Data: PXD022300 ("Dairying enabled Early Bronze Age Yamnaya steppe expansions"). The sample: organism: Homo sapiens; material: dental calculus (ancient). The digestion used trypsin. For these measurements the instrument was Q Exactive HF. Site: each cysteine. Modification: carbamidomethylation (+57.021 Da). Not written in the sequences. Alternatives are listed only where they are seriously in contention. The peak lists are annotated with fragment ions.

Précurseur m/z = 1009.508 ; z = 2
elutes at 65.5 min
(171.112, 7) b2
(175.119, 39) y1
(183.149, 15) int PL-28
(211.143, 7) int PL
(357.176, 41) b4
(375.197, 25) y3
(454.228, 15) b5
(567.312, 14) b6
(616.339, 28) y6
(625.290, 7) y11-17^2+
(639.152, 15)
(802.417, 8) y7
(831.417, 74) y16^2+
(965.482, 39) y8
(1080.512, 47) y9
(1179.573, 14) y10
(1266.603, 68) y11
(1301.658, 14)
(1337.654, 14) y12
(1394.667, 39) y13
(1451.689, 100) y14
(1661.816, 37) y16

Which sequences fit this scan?
IGADPLGGASVDYWGAIAER [0.99]

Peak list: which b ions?
b2, b4, b5 and b6.

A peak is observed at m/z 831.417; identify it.
The peak at m/z 831.417 belongs to y16^2+, i.e. the last 16 residues (PLGGASVDYWGAIAER), charge 2+.

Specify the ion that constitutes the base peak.
Ion: y14. m/z: 1451.689. Corresponds to the last 14 residues (GGASVDYWGAIAER), charge 1+.

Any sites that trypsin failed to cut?
Missed cleavages: none.